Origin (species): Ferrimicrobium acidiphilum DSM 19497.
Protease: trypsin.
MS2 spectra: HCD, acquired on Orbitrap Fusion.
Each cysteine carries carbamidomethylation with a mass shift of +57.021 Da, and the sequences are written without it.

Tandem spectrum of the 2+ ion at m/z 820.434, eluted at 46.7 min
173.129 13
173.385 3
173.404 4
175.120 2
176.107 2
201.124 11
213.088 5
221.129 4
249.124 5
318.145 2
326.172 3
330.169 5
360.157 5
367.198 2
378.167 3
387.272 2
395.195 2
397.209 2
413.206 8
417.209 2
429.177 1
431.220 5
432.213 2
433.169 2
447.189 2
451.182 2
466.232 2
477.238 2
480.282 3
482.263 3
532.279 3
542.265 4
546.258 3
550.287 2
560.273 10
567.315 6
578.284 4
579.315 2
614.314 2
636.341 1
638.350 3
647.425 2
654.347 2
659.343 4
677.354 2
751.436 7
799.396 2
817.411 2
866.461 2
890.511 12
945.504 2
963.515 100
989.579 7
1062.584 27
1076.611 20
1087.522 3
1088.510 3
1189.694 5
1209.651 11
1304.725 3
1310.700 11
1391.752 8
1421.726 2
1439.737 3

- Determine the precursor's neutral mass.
  Evaluating 2 × (m/z − 1.00728) gives 1638.853 Da.

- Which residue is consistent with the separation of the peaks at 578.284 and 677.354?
  The spacing of 99.070 matches valine (V), whose residue mass is 99.068.

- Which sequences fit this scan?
  SLETFVPDLASLGYK (secure, 99%)

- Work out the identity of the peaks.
  - y9, 963.515
- y10, 1062.584
- a2, 173.129
- y11, 1209.651
- b2, 201.124
- y12, 1310.700
- b5-H2O, 560.273
- b4-H2O, 413.206
- y7, 751.436
- y5, 567.315
- int(TF), 249.124
- b3, 330.169
- int(PD), 213.088
- int(ETF-H2O), 360.157
- b6-H2O, 659.343
- int(TF-CO), 221.129
- b5, 578.284
- y13, 1439.737
- int(PDL), 326.172
- y4, 480.282
- y6, 638.350
- int(ETF), 378.167
- y9^2+, 482.263
- y8, 866.461
- y5-NH3, 550.287
- b6, 677.354
- y9-H2O, 945.504
- int(PDLA), 397.209
- y3, 367.198
- int(ETFV), 477.238
- y13-H2O, 1421.726